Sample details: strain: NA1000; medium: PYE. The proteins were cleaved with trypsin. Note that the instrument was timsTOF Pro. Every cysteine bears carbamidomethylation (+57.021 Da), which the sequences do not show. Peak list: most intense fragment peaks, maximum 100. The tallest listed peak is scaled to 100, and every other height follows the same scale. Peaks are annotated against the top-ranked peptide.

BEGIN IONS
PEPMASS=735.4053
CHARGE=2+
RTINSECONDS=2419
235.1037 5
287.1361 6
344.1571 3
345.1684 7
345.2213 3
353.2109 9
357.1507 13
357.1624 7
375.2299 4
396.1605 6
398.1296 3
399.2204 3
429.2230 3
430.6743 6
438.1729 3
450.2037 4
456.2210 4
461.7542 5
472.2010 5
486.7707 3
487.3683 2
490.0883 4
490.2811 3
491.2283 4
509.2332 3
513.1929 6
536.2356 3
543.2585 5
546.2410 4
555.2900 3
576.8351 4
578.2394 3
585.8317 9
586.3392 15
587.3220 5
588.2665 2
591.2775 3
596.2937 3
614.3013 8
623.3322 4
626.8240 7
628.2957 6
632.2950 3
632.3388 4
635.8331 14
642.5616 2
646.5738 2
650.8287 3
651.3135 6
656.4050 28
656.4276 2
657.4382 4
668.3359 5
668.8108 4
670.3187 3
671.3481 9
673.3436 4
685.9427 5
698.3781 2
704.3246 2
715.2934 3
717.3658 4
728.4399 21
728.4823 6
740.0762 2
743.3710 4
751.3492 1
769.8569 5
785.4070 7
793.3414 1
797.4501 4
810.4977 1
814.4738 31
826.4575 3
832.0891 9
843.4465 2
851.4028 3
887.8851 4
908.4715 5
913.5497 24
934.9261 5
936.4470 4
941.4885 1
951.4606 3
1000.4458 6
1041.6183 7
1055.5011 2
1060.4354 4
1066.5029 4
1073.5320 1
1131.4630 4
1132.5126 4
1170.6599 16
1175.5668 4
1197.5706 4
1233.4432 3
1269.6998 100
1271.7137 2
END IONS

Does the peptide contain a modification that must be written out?
None.

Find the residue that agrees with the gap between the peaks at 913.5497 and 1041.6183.
That is a gap of 128.0686, so it matches glutamine (Q) (residue mass 128.0586).

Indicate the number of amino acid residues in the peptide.
14 residues long.

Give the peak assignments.
- y3 +SLR, 375.2299
- y6 +PIA, 656.4050
- y8 +SA, 814.4738
- y9 +V, 913.5497
- y10 +Q, 1041.6183
- y12 +PM, 1269.6998
- b4, 429.2230
- b7 +QVS, 743.3710
- y8-NH3, 797.4501
- internal-PMQVS, 543.2585

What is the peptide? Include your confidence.
VTPMQVSAPIASLR - high

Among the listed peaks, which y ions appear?
y3, y6, y8, y9, y10 and y12.

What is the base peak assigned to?
The ion y12 accounts for m/z 1269.6998: the last 12 residues (PMQVSAPIASLR), charge 1+.

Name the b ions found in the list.
b4 and b7.